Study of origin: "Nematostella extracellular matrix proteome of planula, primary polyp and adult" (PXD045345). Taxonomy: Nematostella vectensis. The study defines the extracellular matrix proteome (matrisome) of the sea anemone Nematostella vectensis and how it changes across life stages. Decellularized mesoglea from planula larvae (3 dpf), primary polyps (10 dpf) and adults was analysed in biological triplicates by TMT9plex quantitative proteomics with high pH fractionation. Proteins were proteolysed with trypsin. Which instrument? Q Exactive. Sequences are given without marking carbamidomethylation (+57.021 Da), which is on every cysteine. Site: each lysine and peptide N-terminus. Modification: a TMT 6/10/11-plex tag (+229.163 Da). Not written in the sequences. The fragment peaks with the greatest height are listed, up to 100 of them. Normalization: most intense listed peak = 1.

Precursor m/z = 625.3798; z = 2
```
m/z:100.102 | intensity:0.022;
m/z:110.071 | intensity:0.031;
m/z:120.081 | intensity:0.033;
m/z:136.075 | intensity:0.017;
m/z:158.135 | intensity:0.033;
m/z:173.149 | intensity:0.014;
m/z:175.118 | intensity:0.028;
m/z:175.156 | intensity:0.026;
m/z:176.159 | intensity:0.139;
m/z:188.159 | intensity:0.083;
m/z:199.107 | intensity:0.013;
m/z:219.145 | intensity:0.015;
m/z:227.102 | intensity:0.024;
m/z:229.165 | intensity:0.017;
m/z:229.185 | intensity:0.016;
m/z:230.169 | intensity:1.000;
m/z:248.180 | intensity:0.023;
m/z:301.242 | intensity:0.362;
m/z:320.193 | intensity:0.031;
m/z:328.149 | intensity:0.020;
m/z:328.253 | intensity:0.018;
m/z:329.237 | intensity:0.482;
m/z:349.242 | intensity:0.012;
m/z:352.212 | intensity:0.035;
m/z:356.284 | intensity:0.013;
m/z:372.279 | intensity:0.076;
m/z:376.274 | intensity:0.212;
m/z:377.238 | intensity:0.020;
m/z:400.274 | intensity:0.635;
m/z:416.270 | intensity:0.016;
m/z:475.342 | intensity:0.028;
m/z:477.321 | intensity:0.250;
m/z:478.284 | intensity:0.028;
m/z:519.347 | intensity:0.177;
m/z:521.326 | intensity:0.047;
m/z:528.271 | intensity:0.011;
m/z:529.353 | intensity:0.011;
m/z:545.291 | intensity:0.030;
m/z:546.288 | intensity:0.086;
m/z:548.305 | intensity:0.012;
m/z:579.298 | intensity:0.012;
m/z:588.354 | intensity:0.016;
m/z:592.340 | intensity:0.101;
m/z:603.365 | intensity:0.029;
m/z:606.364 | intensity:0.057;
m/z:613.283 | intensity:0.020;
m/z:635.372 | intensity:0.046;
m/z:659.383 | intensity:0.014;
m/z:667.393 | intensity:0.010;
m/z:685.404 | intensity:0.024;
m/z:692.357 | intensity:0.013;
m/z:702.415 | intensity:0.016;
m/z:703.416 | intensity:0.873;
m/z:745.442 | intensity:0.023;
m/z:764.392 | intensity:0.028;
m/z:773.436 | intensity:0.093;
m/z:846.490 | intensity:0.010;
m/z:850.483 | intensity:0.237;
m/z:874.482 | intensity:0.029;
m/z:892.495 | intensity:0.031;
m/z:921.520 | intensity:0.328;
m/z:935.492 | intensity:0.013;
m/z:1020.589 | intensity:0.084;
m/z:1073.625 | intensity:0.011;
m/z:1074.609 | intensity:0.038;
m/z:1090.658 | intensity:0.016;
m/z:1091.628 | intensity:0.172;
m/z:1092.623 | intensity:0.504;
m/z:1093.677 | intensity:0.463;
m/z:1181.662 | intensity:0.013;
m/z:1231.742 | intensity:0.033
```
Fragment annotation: 376.274: y1, 477.321: y2, 606.364: y3, 703.416: y4, 352.212: y4(2+), 850.483: y5, 921.520: y6, 329.237: b1, 400.274: b2, 773.436: b5, 874.482: b6, 588.354: y3-H2O, 685.404: y4-H2O, 301.242: a1, 372.279: a2, 519.347: a3, 745.442: a5, 846.490: a6, 199.107: int. PE-CO, 227.102: int. PE, 328.149: int. PET, 120.081: immonium F, 230.169: whole tag
Ranked matches:
1) VAFPETK (confidence 99%)
Chemical formula: C53[13C]8H98N10[15N]2O15
Monoisotopic mass: 1248.7484 Da
Error: -2.7 ppm
Share of listed intensity explained: 67%
From protein: palmitoyl-protein hydrolase (NEMVEDRAFT_v1g181382, A7RS48)
Location: 199-205
Observed mass: 1248.745 Da
Residues the ladder does not order: none